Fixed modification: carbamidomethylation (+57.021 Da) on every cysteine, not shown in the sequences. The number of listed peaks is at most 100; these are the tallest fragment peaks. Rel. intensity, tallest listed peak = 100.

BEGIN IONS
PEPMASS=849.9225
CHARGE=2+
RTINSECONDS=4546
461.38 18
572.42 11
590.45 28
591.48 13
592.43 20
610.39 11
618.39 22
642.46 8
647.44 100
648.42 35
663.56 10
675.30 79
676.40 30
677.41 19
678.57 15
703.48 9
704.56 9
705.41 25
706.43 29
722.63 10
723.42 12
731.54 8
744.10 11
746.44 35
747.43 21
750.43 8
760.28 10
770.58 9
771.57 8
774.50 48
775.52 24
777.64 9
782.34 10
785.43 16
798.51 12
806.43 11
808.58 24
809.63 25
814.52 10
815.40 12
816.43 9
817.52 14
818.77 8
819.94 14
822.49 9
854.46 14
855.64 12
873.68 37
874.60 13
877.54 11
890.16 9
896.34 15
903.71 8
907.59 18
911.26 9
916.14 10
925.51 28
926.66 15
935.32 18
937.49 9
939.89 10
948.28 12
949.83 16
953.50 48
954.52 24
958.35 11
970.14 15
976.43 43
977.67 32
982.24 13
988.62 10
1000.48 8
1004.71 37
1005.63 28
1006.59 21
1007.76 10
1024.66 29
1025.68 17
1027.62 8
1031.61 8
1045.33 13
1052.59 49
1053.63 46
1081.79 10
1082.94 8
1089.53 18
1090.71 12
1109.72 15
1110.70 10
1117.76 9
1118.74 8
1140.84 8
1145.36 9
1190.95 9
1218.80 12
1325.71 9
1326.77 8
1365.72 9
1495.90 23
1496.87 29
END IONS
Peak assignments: no ion series assigned
First choice: no confident match

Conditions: The sample was obtained from Rattus norvegicus. The study characterises AMPA receptor complexes containing the auxiliary subunit GSG1L in rat brain. GSG1L-containing complexes were affinity purified from solubilized brain membranes of wild-type rats with three anti-GSG1L antibodies, with GSG1L knockout brain as negative control, and co-purified proteins were quantified by LC-MS/MS. Protease: trypsin. Recorded on LTQ Orbitrap Elite. Fragments were measured at unit resolution, so match them within 0.5 m/z.